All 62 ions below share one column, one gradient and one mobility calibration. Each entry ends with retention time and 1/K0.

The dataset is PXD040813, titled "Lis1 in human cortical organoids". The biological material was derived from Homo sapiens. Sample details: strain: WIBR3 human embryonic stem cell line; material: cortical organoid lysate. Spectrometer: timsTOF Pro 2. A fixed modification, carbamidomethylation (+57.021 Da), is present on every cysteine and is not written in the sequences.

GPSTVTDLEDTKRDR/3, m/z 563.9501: 15.9 min, 1/K0 0.795
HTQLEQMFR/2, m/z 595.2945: 31.2 min, 1/K0 0.868
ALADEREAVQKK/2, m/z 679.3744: 7.8 min, 1/K0 0.951
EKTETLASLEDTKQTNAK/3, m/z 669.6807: 20.1 min, 1/K0 0.892
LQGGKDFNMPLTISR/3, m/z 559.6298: 47.8 min, 1/K0 0.752
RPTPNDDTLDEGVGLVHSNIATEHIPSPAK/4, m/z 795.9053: 52.6 min, 1/K0 0.967
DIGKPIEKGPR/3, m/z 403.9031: 9.9 min, 1/K0 0.764
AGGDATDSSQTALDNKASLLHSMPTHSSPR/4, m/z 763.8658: 36.7 min, 1/K0 0.961
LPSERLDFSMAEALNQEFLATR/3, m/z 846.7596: 83.6 min, 1/K0 0.903
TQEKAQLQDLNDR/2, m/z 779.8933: 15.6 min, 1/K0 0.993
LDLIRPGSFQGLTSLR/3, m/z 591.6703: 64.9 min, 1/K0 0.795
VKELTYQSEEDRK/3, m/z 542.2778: 9.8 min, 1/K0 0.794
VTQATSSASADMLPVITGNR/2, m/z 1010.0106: 53.5 min, 1/K0 1.123
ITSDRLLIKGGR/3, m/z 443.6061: 17.8 min, 1/K0 0.741
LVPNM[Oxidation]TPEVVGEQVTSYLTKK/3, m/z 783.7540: 61.5 min, 1/K0 0.991
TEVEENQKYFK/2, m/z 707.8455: 17.2 min, 1/K0 0.975
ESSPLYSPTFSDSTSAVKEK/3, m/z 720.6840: 41.5 min, 1/K0 0.916
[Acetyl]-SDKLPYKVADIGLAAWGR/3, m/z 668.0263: 69.4 min, 1/K0 0.829
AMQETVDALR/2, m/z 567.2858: 29.7 min, 1/K0 0.854
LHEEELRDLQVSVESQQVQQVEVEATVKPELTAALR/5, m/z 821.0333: 103.3 min, 1/K0 0.944
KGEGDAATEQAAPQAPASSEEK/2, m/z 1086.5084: 14.4 min, 1/K0 1.118
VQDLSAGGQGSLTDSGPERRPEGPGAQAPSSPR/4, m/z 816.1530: 31.3 min, 1/K0 0.918
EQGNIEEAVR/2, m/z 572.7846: 18.2 min, 1/K0 0.862
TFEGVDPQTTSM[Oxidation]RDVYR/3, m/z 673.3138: 33.4 min, 1/K0 0.829
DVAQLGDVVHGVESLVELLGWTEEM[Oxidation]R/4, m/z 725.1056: 82.9 min, 1/K0 0.878
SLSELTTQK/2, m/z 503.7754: 18.9 min, 1/K0 0.810
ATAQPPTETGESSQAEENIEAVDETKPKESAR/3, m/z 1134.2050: 34.5 min, 1/K0 1.116
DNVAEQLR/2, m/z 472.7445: 18.3 min, 1/K0 0.786
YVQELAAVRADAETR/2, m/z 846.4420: 35.1 min, 1/K0 1.083
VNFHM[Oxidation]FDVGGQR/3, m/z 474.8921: 35.3 min, 1/K0 0.712
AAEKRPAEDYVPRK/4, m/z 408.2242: 8.5 min, 1/K0 0.723
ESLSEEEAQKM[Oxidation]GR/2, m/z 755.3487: 9.5 min, 1/K0 0.970
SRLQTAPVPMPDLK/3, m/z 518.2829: 45.1 min, 1/K0 0.810
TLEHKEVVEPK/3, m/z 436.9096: 8.2 min, 1/K0 0.721
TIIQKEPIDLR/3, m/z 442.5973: 35.7 min, 1/K0 0.753
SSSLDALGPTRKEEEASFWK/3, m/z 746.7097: 48.1 min, 1/K0 0.912
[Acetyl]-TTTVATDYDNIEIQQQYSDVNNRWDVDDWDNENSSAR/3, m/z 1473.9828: 73.1 min, 1/K0 1.158
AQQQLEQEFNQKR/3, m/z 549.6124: 19.5 min, 1/K0 0.805
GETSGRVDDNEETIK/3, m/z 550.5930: 11.5 min, 1/K0 0.805
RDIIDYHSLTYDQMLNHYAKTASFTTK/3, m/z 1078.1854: 71.9 min, 1/K0 1.023
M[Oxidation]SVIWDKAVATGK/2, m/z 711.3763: 32.7 min, 1/K0 0.988
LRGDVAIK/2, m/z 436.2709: 10.0 min, 1/K0 0.775
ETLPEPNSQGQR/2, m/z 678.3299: 17.2 min, 1/K0 0.913
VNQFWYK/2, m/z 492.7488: 34.4 min, 1/K0 0.793
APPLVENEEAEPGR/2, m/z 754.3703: 28.9 min, 1/K0 0.989
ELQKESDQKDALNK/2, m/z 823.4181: 7.1 min, 1/K0 1.030
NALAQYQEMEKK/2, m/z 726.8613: 22.4 min, 1/K0 0.987
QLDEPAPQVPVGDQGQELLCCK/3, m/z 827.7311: 58.3 min, 1/K0 0.980
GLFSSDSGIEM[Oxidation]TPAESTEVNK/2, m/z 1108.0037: 49.2 min, 1/K0 1.137
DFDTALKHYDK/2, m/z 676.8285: 26.8 min, 1/K0 0.946
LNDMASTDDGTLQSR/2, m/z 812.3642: 27.1 min, 1/K0 1.006
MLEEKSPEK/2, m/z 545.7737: 7.5 min, 1/K0 0.846
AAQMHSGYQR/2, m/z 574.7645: 3.9 min, 1/K0 0.871
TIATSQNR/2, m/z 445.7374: 3.1 min, 1/K0 0.731
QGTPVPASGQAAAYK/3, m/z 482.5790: 58.1 min, 1/K0 0.755
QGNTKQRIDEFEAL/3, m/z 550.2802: 39.9 min, 1/K0 0.755
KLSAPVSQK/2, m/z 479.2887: 1.0 min, 1/K0 0.796
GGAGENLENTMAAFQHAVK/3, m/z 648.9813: 56.2 min, 1/K0 0.886
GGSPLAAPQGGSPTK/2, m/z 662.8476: 19.1 min, 1/K0 0.905
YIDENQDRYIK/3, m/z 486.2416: 21.2 min, 1/K0 0.741
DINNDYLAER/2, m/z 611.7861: 33.1 min, 1/K0 0.883
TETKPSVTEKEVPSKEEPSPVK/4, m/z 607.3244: 18.2 min, 1/K0 0.871